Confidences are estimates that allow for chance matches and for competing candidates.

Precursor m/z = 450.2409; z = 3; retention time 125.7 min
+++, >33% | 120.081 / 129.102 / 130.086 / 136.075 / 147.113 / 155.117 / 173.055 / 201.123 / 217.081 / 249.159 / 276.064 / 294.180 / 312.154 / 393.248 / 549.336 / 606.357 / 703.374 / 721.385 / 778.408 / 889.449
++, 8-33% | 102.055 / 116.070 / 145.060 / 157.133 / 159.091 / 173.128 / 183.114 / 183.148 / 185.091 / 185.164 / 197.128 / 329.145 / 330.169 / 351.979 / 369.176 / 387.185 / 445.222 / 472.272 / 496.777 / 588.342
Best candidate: ISELGAGN[+0.9840]GGVVFK
Probability correct: 0.99
Lower-ranked matches: none close
Molecular formula: C60H97N15O20
Theoretical neutral mass: 1347.7034 Da
Error: -1.9 ppm
Matched intensity: 62%
Protein match: Dual specificity mitogen-activated protein kinase kinase 1 (MAP2K1, Q02750)
Position in protein: 71-84
Protein's organism: Homo sapiens
Neutral mass: 1347.701 Da
Stretches of unproven order: I1-S2, L4-A6, G10-V11
Assignments:
- y1, 147.113
- y2, 294.180
- y6, 606.357
- y3, 393.248
- y1-H2O, 129.102
- imm F, 120.081
- y1-NH3, 130.086
- y8, 778.408
- int. GN[+0.9840], 173.055
- y5, 549.336
- int. SE, 217.081
- y7, 721.385
- b2, 201.123
- b3-H2O, 312.154
- b3, 330.169
- b2-H2O, 183.114
- imm E, 102.055
- y3^2+, 197.128
- int. GN[+0.9840]-CO, 145.060
- int. SELG, 387.185
- y10-NH3^2+, 445.222
- a2, 173.128
- int. N[+0.9840]GGV, 329.145

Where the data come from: The sample derives from Homo sapiens. Experimental condition: material: colorectal tissue, microdissected cells (FFPE); clinical group: normal mucosa. Protein cleavage by trypsin. Which fragmentation method? HCD.